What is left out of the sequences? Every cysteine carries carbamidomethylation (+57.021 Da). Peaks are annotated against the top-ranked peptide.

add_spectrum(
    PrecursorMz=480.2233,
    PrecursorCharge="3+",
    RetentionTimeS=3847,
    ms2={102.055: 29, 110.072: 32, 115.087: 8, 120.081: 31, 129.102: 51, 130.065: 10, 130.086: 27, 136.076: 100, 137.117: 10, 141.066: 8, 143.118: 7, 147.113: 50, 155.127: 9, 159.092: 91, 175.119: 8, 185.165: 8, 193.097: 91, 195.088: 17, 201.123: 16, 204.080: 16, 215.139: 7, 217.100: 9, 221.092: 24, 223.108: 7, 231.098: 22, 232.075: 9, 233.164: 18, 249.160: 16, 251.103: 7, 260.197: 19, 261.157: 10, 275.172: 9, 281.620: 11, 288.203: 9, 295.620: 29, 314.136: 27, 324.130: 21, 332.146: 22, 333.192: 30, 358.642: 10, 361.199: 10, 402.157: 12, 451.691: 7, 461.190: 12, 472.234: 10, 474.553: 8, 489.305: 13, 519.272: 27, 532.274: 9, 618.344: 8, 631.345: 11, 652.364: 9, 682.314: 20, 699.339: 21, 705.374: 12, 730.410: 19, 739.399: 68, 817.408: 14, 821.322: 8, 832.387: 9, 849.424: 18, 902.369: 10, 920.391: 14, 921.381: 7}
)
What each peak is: 147.113 [y1], 333.192 [y2], 519.272 [y3], 618.344 [y4], 705.374 [y5], 849.424 [y7], 195.088 [b2], 332.146 [b3], 461.190 [b4], 231.098 [b4 2+], 295.620 [b5 2+], 324.130 [b6 2+], 821.322 [b8], 920.391 [b9], 129.102 [y1-H2O], 130.086 [y1-NH3], 314.136 [b3-H2O], 358.642 [b7-H2O 2+], 402.157 [b8-H2O 2+], 902.369 [b9-H2O], 451.691 [b9-H2O 2+], 472.234 [int(VWW)], 102.055 [immonium E], 110.072 [immonium H], 159.092 [immonium W]
Candidate: HGHEEGSSVWWK (secure)
Mods: none | Precursor mass error: +3.8 ppm | Intensity explained: 46% | Bond coverage: 10 of 11 | Organism: Homo sapiens | Measured neutral mass: 1437.648 Da

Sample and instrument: Species of origin: Homo sapiens. The proteins had been digested by trypsin. Fragmentation used: HCD.